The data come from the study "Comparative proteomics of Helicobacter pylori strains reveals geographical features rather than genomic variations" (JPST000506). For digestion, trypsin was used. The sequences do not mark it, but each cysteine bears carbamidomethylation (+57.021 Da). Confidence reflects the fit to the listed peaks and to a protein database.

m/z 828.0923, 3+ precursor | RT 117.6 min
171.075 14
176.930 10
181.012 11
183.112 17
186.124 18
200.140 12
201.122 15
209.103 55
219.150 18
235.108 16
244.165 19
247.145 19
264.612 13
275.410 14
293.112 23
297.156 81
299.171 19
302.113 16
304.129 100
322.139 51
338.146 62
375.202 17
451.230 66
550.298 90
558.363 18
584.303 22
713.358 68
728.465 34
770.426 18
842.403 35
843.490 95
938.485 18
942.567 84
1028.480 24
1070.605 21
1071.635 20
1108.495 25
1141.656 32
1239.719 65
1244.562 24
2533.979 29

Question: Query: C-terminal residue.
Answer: That is lysine (K).

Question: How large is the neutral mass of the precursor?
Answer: Subtract 1.00728 from the m/z and multiply the result by 3: 2481.255 Da.

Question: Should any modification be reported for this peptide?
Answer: No, nothing to report.

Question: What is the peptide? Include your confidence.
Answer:
1. AHELVYEWDTPAQVDGILNALK, high, 99%

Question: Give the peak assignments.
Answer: 558.36 y5; 728.47 y7; 843.49 y8; 942.57 y9; 1070.61 y10; 1141.66 y11; 209.10 b2; 338.15 b3; 451.23 b4; 550.30 b5; 713.36 b6; 842.40 b7; 1028.48 b8; 1244.56 b10; 293.11 YE internal; 297.16 PAQ internal; 299.17 AQV internal; 302.11 WD internal

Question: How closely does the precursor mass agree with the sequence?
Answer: The error is +0.4 ppm relative to the theoretical m/z of 828.0919.

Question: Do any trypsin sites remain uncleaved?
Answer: Zero missed sites.

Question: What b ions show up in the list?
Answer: b2, b3, b4, b5, b6, b7, b8 and b10.